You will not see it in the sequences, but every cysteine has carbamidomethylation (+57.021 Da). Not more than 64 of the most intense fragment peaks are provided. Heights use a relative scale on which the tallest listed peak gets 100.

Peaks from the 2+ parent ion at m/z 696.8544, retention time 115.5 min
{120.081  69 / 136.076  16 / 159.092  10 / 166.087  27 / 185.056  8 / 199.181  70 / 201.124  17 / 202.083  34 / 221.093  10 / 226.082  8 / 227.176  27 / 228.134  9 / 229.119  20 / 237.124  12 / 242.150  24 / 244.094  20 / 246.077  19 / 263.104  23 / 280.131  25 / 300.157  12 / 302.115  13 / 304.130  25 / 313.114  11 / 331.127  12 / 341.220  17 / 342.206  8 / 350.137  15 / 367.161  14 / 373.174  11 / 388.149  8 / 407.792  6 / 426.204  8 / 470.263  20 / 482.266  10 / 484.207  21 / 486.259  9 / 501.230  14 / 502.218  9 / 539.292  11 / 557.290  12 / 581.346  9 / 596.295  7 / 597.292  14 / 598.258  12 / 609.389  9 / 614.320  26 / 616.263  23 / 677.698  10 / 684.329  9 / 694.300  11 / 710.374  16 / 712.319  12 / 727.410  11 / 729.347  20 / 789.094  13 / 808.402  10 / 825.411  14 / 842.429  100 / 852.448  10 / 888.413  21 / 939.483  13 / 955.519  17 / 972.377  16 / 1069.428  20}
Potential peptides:
1. LINESGIDLASNF - 99%
Modified residues: none
Intensity explained: 61%
Cleavages seen: 11 of 12
Protein: Phosphoribosylformylglycinamidine cyclo-ligase (purM, P67721)
Residues: 197-209
Species: Staphylococcus aureus
Measured neutral mass: 1391.694 Da
Peak annotations:
- immonium F, 120.08
- y1, 166.09
- a2, 199.18
- internal-ID-CO, 201.12
- internal-SN, 202.08
- internal-NE-H2O, 226.08
- b2, 227.18
- internal-IN, 228.13
- internal-ID, 229.12
- internal-NE, 244.09
- y2-NH3, 263.10
- y2, 280.13
- internal-DLA, 300.16
- internal-NES-H2O, 313.11
- internal-NES, 331.13
- b3, 341.22
- internal-IDL, 342.21
- y3-NH3, 350.14
- y3, 367.16
- internal-SGID, 373.17
- internal-NESG, 388.15
- b4, 470.26
- b5-H2O, 539.29
- b5, 557.29
- b6-NH3, 597.29
- b6, 614.32
- b7-NH3, 710.37
- b7, 727.41
- b8-NH3, 825.41
- b8, 842.43
- b9, 955.52

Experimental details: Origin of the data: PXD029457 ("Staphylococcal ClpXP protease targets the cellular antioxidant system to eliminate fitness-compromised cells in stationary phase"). In terms of species, the sample is from Staphylococcus aureus. The study asks how Staphylococcus aureus maintains population fitness in stationary phase after growth with excess glucose, proposing that acetate-induced protein damage triggers ClpXP-dependent cell death by degrading antioxidant capacity. Proteomes of a clpP mutant and wild type were compared in stationary phase, with three biological replicates per group. Proteins were digested with trypsin. Mass spectrometer: Orbitrap Fusion Lumos.